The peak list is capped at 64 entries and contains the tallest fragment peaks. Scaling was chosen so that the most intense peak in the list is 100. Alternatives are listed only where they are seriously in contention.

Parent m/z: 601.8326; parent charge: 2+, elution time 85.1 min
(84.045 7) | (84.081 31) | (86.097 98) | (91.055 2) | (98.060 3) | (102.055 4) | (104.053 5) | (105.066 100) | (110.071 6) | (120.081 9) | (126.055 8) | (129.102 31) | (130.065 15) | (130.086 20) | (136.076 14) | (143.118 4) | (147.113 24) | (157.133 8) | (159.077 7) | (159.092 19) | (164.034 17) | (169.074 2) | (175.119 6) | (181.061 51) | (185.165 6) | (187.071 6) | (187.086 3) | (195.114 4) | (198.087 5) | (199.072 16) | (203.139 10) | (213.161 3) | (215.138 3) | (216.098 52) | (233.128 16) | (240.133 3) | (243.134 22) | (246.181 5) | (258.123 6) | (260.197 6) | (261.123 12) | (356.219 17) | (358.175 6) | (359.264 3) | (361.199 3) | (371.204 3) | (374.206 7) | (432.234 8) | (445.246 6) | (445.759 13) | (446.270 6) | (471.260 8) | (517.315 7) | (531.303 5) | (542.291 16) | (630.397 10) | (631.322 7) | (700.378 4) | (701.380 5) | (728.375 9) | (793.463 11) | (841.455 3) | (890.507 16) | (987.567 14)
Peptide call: SQPPYLAWIK (0.99)
Modifications: none
Chemical formula: C59H87N13O14
Explained intensity: 52%
Protein match: Tetratricopeptide (TPR) repeat family protein (BG04_2590, A0A0B6A8Q8)
Residues: 230-239
Taxon: Priestia megaterium
Neutral mass: 1201.651 Da
Order taken from the database: S1-Q2
Peak labels:
Imm-L/I	86.10
b2	216.10
Imm-K-NH3	84.08
y1-H2O	129.10
y1	147.11
y1-NH3	130.09
Imm-W	159.09
y7	890.51
b2-NH3	199.07
y8	987.57
Imm-Y	136.08
y7 2+	445.76
y6	793.46
y5	630.40
int PPYLAW	728.38
int PPYL	471.26
y4	517.32
Imm-Q-NH3	84.05
int PYLAW	631.32
int PYL	374.21
y2	260.20
y3	446.27
int PYLA	445.25
int PPY	358.18
b2-H2O	198.09
int LAW	371.20

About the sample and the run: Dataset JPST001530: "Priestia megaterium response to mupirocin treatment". This one is from Priestia megaterium NBRC 15308 = ATCC 14581. Recorded for this sample: strain: NBRC 15308 (ATCC 14581). Peptides were generated by digestion with trypsin. Tandem mass spectra were obtained on Q Exactive.